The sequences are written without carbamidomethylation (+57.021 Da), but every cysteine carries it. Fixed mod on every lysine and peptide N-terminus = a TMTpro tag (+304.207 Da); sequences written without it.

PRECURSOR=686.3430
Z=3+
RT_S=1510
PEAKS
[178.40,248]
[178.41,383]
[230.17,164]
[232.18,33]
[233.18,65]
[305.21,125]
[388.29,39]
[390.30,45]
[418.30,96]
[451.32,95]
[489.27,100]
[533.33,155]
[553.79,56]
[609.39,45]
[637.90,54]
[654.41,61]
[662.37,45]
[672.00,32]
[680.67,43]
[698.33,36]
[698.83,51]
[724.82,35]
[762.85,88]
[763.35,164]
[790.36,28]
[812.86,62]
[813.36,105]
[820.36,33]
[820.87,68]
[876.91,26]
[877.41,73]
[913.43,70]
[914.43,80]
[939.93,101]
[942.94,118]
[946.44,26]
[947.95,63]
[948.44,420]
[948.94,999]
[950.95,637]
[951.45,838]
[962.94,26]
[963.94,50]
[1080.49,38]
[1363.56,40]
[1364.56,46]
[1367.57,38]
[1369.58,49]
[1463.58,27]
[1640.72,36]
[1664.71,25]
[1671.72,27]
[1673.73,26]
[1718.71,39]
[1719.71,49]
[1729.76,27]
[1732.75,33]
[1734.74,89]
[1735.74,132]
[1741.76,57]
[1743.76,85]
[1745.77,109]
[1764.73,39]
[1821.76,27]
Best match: not identified

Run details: Organism: Homo sapiens. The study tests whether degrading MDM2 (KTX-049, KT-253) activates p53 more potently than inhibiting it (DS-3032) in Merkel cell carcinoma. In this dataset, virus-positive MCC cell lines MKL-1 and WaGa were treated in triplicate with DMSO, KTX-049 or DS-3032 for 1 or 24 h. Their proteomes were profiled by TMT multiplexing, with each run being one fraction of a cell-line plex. The digestion used trypsin. MS/MS on Orbitrap Fusion Lumos, fragmentation by HCD.